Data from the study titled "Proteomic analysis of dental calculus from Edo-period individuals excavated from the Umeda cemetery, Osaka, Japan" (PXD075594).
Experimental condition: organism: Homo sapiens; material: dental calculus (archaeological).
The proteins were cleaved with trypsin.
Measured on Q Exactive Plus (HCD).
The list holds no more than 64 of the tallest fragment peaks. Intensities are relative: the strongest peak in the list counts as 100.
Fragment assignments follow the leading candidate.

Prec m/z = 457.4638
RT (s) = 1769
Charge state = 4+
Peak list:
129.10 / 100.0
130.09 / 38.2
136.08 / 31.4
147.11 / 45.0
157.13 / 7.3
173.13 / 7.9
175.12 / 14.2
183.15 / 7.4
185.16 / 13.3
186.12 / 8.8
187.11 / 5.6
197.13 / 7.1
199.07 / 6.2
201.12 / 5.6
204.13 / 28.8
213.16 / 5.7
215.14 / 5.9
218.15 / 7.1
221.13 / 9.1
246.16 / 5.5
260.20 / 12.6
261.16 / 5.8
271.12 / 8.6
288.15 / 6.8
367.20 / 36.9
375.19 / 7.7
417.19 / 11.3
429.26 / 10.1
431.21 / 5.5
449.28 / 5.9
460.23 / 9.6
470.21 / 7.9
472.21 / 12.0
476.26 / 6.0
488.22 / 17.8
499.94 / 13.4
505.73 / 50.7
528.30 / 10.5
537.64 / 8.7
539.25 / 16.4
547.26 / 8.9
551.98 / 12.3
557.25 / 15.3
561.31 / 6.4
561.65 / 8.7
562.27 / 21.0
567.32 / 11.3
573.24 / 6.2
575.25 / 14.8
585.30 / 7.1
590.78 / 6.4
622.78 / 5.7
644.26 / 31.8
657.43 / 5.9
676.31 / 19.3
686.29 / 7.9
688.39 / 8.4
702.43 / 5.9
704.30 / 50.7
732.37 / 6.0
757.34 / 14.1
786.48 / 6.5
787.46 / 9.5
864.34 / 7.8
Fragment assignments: y1 +K (147.11); y2 +G (204.13); y3 +Y (367.20); y5 +GD (539.25); y8++ +ERD (470.21); y9++ +A (505.73); y10++ +I (562.27); b2 +MR (288.15); b3 +Q(deam) (417.19); b4 +A (488.22); b6 +SE (704.30); y1-H2O (129.10); y1-NH3 (130.09); y2-H2O (186.12); y2-NH3 (187.11); b2-NH3 (271.12); b5-H2O (557.25); b6-H2O (686.29); a4 (460.23); a6 (676.31); int(AERD) (472.21); immonium Y (136.08)
Possible peptides:
1. MRQ(deam)ASEIAERDGDYGK | firm, 98%
PTMs: deamidation on Q3
Precursor error: -0.2 ppm
Bonds covered: 10 of 15
Measured neutral mass: 1825.826 Da